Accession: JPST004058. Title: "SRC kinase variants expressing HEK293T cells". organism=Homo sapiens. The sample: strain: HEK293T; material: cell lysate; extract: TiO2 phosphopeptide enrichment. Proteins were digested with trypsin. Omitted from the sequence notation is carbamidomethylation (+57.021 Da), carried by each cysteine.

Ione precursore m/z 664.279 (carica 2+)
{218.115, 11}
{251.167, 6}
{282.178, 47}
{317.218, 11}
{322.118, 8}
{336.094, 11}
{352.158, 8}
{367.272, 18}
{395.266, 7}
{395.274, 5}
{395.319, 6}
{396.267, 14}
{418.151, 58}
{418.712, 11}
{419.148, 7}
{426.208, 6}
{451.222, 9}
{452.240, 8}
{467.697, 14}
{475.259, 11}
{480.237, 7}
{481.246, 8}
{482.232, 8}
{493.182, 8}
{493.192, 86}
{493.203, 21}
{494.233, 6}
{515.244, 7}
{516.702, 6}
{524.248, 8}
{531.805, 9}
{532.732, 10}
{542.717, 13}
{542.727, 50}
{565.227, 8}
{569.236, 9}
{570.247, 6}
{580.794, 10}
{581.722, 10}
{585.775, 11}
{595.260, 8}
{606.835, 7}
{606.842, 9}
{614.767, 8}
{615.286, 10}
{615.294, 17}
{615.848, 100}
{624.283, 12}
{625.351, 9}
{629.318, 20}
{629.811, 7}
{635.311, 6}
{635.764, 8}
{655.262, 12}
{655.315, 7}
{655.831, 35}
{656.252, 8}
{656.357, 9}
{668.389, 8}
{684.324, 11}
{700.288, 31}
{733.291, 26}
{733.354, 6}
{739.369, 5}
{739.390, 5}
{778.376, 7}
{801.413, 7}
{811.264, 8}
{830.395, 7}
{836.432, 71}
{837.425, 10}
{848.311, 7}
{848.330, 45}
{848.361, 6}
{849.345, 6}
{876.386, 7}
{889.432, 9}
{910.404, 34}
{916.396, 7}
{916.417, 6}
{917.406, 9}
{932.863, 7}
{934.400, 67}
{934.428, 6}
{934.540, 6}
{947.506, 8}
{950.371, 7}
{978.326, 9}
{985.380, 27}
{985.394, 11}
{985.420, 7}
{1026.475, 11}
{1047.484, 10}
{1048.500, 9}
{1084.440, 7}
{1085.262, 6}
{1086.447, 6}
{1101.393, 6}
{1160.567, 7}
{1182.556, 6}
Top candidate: GWVHDSIDY[Phospho]R, firm, 99%
Backbone bonds with an ion: 6 of 9 | Protein match: Tyrosine-protein kinase BAZ1B (BAZ1B, Q9UIG0) | Precursor neutral mass: 1326.543 Da
Annotated peaks:
418.151  y2
452.240  a4
480.237  b4
493.192  y7²⁺
542.727  y8²⁺
595.260  b5
615.286  prec-H3PO4²⁺
635.764  y9²⁺
655.262  prec-H2O²⁺
733.291  y5
848.311  y6
910.404  b8
985.380  y7
1084.440  y8